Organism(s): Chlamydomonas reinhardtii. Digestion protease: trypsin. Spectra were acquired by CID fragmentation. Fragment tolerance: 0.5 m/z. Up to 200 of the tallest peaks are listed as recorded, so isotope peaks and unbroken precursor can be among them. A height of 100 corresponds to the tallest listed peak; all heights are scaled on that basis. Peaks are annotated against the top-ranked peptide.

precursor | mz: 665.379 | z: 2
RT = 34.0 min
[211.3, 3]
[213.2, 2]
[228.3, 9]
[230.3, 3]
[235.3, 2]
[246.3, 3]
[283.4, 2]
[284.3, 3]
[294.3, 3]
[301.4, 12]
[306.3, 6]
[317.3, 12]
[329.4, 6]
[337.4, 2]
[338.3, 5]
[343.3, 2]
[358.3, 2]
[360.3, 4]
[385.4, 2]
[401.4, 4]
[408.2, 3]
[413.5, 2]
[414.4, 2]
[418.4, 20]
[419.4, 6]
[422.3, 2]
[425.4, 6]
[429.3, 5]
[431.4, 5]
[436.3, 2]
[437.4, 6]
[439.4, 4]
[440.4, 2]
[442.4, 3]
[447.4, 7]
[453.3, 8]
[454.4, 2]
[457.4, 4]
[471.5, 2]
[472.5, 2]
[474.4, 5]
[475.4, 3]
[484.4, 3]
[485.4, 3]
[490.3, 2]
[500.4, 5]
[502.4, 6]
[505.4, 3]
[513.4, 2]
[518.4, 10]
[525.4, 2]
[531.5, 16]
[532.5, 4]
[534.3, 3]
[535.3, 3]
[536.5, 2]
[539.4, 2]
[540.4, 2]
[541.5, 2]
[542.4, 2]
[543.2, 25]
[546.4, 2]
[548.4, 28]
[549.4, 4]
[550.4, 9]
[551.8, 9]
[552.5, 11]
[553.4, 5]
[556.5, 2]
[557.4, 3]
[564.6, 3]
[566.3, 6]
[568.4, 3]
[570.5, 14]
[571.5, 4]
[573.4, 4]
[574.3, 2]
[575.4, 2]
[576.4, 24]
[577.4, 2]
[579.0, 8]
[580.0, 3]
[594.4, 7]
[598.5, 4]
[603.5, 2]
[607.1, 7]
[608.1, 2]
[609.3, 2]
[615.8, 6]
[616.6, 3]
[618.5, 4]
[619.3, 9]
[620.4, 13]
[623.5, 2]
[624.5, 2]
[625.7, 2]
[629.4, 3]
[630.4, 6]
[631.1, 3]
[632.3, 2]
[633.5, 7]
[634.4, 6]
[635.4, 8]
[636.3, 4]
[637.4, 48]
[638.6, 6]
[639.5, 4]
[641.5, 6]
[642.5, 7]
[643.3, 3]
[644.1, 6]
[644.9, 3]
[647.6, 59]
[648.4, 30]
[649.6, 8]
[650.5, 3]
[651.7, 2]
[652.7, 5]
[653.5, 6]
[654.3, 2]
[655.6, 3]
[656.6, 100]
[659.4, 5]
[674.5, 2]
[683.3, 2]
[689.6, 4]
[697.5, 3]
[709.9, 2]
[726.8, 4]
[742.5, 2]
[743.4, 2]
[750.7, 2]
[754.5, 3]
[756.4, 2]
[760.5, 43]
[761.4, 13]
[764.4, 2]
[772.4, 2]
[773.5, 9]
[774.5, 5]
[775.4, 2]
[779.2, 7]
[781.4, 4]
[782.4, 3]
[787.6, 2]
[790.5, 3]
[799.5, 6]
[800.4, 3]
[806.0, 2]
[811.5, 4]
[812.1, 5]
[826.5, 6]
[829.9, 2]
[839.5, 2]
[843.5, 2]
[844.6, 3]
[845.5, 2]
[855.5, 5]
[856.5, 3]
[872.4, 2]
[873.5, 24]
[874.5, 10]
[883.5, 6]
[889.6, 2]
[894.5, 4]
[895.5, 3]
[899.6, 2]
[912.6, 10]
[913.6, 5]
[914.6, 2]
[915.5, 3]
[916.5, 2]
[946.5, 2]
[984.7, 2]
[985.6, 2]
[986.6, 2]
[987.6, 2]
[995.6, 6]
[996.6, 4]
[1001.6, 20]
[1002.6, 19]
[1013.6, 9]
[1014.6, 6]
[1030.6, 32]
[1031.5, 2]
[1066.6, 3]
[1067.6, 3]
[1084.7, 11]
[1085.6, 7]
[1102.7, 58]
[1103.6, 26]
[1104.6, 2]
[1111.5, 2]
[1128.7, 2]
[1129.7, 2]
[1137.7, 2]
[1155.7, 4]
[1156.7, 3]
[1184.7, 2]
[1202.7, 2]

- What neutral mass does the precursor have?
  Take the m/z, subtract 1.00728, multiply what remains by 2, and you get 1328.743 Da.

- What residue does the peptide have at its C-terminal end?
  The residue is arginine (R).

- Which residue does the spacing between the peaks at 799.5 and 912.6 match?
  The observed gap, 113.1, agrees with the residue mass of leucine or isoleucine (L/I), 113.1.

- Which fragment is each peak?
  211.3 = b2-NH3; 228.3 = b2; 246.3 = y2; 317.3 = y3; 418.4 = y4; 419.4 = y4 M+1; 429.3 = a4; 439.4 = b4-H2O; 531.5 = y5; 532.5 = y5 M+1; 551.8 = y10²⁺; 570.5 = b5; 571.5 = b5 M+1; 641.5 = y6-H2O; 653.5 = b6-H2O; 654.3 = b6-H2O M+1; 656.6 = parent-H2O²⁺; 659.4 = y6; 760.5 = y7; 761.4 = y7 M+1; 799.5 = b7; 800.4 = b7 M+1; 873.5 = y8; 874.5 = y8 M+1; 912.6 = b8; 913.6 = b8 M+1; 995.6 = b9-H2O; 1001.6 = y9; 1013.6 = b9; 1014.6 = b9 M+1; 1066.6 = b10-H2O; 1084.7 = b10; 1102.7 = y10; 1103.6 = y10 M+1; 1155.7 = b11; 1156.7 = b11 M+1

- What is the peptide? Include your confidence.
  1) VQTQLTQLTAAR	confident, 99%

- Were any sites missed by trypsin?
  No site was missed.